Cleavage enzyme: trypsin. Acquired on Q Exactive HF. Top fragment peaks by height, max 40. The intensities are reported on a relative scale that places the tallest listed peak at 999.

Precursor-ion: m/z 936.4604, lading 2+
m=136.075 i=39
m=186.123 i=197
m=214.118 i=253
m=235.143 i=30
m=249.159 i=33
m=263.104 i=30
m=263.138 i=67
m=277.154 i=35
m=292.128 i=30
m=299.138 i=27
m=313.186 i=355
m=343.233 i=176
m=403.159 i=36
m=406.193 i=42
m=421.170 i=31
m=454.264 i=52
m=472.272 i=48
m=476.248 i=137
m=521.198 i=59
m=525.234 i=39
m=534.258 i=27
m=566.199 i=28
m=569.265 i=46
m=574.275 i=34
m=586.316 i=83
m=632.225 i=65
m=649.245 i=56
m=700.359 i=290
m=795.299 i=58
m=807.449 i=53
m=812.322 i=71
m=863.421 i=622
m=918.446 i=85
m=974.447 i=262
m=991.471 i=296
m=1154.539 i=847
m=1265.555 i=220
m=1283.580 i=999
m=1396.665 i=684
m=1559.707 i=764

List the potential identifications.
NVVYIEYQYNNEPVK
Reliability: firm

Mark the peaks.
y3 343.233
y4 472.272
y5 586.316
y6 700.359
y7 863.421
y8 991.471
y9 1154.539
y10 1283.580
y11 1396.665
b2 214.118
b3 313.186
b4 476.248
y4-H2O 454.264
y8-NH3 974.447
y9-NH3++ 569.265
a2 186.123
int. VY-CO 235.143
int. YI-CO 249.159
int. VY 263.138
int. YI 277.154
int. YQ 292.128
int. EYQ-H2O 403.159
int. YIE 406.193
int. EYQ 421.170
int. YNNE 521.198
imm(Y) 136.075

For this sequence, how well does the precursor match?
Theoretical m/z = 936.4623, thus error = -2.1 ppm.

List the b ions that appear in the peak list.
b2, b3 and b4.

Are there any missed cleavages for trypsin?
No site was missed.